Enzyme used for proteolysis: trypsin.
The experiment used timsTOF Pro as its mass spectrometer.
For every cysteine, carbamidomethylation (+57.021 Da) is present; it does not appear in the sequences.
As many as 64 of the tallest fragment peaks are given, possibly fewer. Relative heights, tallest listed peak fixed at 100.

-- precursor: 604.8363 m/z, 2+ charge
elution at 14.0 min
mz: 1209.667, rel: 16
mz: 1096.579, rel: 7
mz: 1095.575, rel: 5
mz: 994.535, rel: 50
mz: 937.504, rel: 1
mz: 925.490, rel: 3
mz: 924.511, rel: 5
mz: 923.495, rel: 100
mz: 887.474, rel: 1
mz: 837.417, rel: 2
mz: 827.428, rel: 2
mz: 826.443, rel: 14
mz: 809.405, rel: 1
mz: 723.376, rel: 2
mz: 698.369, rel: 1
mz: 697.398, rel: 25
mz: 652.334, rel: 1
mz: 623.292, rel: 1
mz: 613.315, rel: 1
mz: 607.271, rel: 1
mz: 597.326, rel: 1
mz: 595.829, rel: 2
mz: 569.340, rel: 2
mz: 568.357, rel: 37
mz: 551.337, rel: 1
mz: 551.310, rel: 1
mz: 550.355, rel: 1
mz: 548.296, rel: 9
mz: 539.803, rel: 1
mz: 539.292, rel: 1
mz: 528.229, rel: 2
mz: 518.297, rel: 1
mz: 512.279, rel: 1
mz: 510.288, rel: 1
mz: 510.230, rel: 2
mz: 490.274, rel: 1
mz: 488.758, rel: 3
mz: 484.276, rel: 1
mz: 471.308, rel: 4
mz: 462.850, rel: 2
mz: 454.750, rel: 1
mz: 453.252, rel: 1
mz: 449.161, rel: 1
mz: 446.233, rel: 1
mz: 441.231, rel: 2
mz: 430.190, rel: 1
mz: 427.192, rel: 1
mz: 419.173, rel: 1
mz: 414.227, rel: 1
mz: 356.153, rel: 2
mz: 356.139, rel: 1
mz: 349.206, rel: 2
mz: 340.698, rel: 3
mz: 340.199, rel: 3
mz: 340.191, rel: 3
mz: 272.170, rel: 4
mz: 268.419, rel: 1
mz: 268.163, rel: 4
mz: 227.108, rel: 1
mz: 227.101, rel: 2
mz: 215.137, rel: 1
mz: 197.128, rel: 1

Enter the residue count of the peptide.
Residues: 11.

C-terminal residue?
It is arginine (R).

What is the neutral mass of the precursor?
It comes to 1207.658 Da, via (m/z − 1.00728) × 2.

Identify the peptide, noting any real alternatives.
1. ITAPEEPAKPR	0.99

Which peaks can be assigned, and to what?
197.128 b2-H2O | 215.137 b2 | 227.101 internal PE | 268.163 b3-H2O | 272.170 y2 | 340.199 y6-H2O^2 | 349.206 y6^2 | 453.252 y8-H2O^2 | 471.308 y4 | 484.276 a5 | 488.758 y9-H2O^2 | 512.279 b5 | 539.292 y10-H2O^2 | 548.296 y10^2 | 551.337 y5-NH3 | 568.357 y5 | 595.829 precursor-H2O^2 | 623.292 b6-H2O | 652.334 internal PEEPAK | 697.398 y6 | 809.405 b8 | 826.443 y7 | 923.495 y8 | 937.504 b9 | 994.535 y9 | 1095.575 y10 | 1096.579 y10 13C

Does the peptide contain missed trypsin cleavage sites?
No missed cleavages.

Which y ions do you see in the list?
y2, y4, y5, y6, y7, y8, y9 and y10.

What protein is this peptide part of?
Sec-independent protein translocase protein TatB (tatB, Q57DM4), residues 144 to 154.

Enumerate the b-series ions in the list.
b2, b5, b8 and b9.